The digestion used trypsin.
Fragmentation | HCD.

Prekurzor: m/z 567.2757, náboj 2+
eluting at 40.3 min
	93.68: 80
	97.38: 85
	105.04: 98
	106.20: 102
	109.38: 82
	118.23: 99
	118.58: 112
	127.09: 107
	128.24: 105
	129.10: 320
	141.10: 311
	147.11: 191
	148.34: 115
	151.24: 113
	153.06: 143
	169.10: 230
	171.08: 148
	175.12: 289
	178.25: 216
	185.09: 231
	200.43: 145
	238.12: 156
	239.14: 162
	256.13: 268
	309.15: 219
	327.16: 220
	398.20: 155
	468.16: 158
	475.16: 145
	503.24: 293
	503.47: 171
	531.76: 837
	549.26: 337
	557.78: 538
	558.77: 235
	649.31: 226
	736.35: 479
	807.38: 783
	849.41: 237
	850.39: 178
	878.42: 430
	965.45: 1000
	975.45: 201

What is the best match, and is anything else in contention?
{"APSAASSVDNSK": "99%"}

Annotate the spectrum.
129.10 y1-H2O
141.10 a2
147.11 y1
169.10 b2
185.09 internal-PS
238.12 b3-H2O
256.13 b3
309.15 b4-H2O
327.16 b4
398.20 b5
531.76 y11++
649.31 y6
736.35 y7
807.38 y8
878.42 y9
965.45 y10

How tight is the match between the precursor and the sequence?
The error is +0.7 ppm relative to the theoretical m/z of 567.2753.

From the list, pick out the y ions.
y1, y6, y7, y8, y9, y10 and y11.

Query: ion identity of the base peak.
That's y10 at m/z 965.45, in other words the last 10 residues (SAASSVDNSK), charge 1+.